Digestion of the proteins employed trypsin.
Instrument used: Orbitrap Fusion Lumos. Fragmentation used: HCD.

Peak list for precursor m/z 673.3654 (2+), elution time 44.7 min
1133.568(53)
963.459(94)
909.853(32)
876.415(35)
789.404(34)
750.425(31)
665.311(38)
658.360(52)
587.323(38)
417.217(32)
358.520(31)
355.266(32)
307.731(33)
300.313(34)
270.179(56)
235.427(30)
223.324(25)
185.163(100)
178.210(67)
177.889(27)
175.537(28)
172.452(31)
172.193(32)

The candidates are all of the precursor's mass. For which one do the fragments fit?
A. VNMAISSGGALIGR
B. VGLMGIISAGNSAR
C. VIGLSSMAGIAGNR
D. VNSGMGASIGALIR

(C)
The b and y ion matches total 0 for A, 1 for B, 7 for C and 0 for D.

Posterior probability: 99%
Peaks accounted for:
| m/z | ion |
|---|---|
| 417.217 | y4 |
| 587.323 | y6 |
| 658.360 | y7 |
| 789.404 | y8 |
| 963.459 | y10 |
| 1133.568 | y12 |
| 270.179 | b3 |
| 185.163 | a2 |